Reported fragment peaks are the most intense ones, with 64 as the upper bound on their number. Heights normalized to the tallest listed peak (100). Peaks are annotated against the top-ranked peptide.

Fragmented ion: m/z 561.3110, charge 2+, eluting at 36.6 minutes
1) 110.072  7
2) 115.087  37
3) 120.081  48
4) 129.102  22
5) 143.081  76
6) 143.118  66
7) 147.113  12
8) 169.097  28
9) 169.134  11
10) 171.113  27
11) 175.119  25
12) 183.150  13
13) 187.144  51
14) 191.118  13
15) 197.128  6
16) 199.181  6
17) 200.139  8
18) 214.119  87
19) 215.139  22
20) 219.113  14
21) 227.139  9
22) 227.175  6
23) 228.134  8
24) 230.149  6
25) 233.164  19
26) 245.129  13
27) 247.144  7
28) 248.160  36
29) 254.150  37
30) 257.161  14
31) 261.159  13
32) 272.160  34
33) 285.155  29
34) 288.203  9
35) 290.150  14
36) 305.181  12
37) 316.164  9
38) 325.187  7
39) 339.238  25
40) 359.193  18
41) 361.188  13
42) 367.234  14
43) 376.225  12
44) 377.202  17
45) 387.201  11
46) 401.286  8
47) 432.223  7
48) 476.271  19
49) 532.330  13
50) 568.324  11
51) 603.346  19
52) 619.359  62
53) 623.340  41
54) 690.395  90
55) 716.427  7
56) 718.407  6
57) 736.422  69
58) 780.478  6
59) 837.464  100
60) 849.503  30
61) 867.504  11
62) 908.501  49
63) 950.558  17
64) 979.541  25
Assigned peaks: 115.087 a_2, 120.081 Imm-F, 143.081 b_2, 175.119 y_1, 191.118 int. AF-28, 199.181 int. LL-28, 214.119 b_3, 219.113 int. AF, 227.175 int. LL, 245.129 int. ML, 257.161 a_4, 285.155 b_4, 288.203 y_2, 290.150 int. AAF, 361.188 int. AAAF, 401.286 y_3, 432.223 b_5, 532.330 y_4, 619.359 y_5, 690.395 y_6, 837.464 y_7, 908.501 y_8, 979.541 y_9
Peptide call: AAAAFASMLLR
Est. probability: 0.99
Close rivals: none
Mods: none | Molecular formula: C50H84N14O13S | Precursor mass error: +1.0 ppm | Intensity explained: 48% | Bond coverage: 9 of 10 | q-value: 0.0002

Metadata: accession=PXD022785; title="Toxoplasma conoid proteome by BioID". Source species: Toxoplasma gondii RH. Sample details: strain: RH Δku80 TATi; material: tachyzoites; treatment: biotin; dose: 150 µM; time: 24 h; medium: ED1 medium in human foreskin fibroblasts; extract: streptavidin pulldown. The sample was digested using trypsin. Instrument used: Q Exactive.